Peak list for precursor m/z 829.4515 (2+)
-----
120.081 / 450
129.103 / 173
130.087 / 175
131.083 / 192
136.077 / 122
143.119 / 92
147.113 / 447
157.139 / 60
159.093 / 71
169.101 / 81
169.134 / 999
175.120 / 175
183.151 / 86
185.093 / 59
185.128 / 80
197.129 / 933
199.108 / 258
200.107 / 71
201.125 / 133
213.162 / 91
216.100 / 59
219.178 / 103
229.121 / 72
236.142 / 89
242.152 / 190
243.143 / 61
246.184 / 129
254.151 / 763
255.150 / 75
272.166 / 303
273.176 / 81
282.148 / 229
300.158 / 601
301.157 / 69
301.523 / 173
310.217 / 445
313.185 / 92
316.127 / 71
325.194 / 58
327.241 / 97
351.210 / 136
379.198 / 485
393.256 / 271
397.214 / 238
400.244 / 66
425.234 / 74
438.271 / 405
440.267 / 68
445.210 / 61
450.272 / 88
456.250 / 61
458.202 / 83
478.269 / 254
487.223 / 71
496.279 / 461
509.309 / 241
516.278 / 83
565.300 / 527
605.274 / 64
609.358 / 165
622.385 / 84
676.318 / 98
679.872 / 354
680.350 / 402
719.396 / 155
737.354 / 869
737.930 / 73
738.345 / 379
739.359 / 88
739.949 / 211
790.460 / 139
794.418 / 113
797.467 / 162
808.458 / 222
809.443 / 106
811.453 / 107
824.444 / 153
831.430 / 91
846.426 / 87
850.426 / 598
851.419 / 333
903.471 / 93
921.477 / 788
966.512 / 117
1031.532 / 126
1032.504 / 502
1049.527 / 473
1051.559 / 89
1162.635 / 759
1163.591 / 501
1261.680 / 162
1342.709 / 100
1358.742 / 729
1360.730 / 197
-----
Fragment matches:
- 147.113: y1 +K
- 246.184: y2 +V
- 393.256: y3 +F
- 565.300: y5 +GD
- 737.354: y7 +GD
- 850.426: y8 +L
- 921.477: y9 +A
- 1049.527: y10 +Q
- 1261.680: y12 +VL
- 1358.742: y13 +P
- 679.872: y13²⁺
- 199.108: b2 +(+27.99)-LG
- 300.158: b3 +T
- 397.214: b4 +P
- 496.279: b5 +V
- 609.358: b6 +L
- 808.458: b8 +QA
- 129.103: y1-H2O
- 130.087: y1-NH3
- 903.471: y9-H2O
- 1031.532: y10-H2O
- 1032.504: y10-NH3
- 282.148: b3-H2O
- 379.198: b4-H2O
- 478.269: b5-H2O
- 719.396: b7-H2O
- 790.460: b8-H2O
- 272.166: a3
- 169.134: internal PV-CO
- 185.128: internal AL
- 197.129: internal PV
- 213.162: internal VL
- 242.152: internal LQ
- 438.271: internal PVLQ
- 509.309: internal PVLQA
- 120.081: immonium F
Possible peptides: {"(+27.99)-LGTPVLQALGDGDFVK": 0.85, "something unlisted": 0.15}
Mods: formylation on the N-terminus
Formula: C75H120N18O24
Calculated monoisotopic mass: 1656.8723 Da
Bonds covered: 12 of 15
Source protein: Phosphoenolpyruvate carboxykinase [GTP], mitochondrial (PCK2, Q16822)
Measured neutral mass: 1656.888 Da
Stretches of unproven order: L1-G2, G10-D11, G12-D13

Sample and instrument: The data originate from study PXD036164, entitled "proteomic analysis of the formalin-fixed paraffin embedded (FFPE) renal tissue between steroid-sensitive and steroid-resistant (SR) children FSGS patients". Species sampled: Homo sapiens. Conditions of this sample: material: kidney biopsy, formalin-fixed paraffin-embedded; clinical group: focal segmental glomerulosclerosis (children). Proteolysis: trypsin. Acquisition: HCD on Q Exactive HF.